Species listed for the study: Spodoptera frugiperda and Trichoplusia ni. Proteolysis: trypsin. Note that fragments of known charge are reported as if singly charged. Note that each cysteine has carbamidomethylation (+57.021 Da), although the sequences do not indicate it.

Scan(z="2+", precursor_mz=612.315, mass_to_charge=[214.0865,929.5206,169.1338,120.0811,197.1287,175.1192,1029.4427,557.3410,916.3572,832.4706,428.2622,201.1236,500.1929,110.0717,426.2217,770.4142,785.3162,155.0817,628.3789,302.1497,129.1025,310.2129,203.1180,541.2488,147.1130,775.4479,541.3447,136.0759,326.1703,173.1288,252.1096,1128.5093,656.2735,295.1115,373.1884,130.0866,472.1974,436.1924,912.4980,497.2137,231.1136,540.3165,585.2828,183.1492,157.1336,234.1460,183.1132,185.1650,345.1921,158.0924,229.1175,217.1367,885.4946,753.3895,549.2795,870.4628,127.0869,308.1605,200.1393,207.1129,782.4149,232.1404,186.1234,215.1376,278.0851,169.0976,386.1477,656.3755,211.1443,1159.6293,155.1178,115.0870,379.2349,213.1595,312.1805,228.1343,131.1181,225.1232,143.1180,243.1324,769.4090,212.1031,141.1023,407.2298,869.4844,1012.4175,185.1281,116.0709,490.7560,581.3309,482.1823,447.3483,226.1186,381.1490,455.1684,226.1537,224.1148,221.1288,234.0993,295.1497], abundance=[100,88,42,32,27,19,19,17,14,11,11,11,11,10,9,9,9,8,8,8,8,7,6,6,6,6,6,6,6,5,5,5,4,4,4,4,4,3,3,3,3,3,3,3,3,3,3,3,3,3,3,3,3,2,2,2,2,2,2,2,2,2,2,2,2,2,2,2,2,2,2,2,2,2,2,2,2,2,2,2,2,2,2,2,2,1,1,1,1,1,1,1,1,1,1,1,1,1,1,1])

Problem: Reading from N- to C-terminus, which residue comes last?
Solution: R, arginine.

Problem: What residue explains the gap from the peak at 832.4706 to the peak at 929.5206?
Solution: A residue mass of 97.0528, that of proline (P), matches the observed gap of 97.0500.

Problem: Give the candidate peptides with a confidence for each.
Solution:
- FM[+15.9949]PGFAPLTAR (firm)

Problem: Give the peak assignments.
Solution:
imm(F) 120.0811
y1-NH3 158.0924
y1 175.1192
b2-CH4SO 231.1136
b2 295.1115
internal-PGF 302.1497
internal-PGFA 373.1884
y5-NH3 540.3165
y5 557.3410
y6 628.3789
y7 775.4479
y8 832.4706
y9-NH3 912.4980
y9 929.5206

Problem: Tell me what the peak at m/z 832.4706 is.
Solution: At m/z 832.4706: y8, corresponding to the last 8 residues (GFAPLTAR), charge 1+.

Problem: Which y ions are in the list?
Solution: y1, y5, y6, y7, y8 and y9.

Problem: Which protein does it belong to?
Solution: Tubulin beta chain (SFRICE_014920, A0A2H1VXQ4, Spodoptera frugiperda), residues 266 to 276; number of other genes with the same peptide: 6.

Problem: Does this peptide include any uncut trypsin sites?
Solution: None were missed.